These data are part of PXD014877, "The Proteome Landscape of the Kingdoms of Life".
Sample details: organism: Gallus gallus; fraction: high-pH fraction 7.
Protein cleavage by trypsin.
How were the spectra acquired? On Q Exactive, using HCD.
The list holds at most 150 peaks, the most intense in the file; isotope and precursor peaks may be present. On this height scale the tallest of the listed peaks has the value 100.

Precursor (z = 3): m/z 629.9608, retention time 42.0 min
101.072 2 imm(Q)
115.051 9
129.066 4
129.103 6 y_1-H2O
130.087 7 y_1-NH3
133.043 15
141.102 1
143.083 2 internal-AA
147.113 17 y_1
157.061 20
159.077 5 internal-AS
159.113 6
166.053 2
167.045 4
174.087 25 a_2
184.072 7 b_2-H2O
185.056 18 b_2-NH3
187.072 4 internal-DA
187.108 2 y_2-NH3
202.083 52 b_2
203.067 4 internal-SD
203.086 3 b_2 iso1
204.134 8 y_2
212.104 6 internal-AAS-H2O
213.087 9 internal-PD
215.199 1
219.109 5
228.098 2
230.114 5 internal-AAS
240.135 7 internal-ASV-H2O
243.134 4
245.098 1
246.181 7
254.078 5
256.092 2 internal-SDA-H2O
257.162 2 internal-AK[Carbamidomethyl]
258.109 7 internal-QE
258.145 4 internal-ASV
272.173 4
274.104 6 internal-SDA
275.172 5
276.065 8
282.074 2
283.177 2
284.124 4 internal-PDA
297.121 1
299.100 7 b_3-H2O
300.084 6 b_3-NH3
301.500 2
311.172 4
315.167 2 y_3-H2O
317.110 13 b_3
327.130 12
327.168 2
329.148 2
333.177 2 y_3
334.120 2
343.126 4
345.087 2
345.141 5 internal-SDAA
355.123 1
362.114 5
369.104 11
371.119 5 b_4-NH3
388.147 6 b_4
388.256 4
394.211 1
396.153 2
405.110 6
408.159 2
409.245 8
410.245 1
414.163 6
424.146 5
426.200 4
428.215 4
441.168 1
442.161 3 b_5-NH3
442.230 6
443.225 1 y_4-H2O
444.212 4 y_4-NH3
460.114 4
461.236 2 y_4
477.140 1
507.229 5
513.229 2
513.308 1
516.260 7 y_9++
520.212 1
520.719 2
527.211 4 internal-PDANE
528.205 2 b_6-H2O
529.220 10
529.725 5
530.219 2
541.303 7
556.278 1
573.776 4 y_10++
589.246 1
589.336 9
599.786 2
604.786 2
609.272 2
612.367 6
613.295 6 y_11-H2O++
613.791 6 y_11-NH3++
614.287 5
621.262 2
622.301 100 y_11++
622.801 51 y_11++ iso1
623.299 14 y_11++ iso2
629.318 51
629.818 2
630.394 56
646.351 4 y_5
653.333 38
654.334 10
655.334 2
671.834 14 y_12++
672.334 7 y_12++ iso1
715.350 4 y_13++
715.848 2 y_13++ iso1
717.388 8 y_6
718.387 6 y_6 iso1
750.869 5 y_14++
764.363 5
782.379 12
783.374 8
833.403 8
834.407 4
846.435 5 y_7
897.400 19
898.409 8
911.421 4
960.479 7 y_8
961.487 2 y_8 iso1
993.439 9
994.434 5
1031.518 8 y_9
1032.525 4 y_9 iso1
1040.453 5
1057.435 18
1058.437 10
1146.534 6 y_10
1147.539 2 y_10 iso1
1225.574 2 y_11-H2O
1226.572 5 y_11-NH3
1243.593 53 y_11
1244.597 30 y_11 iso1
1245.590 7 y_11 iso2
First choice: NSDAASVPDANEAK[Carbamidomethyl]QEGK
Posterior probability: 75%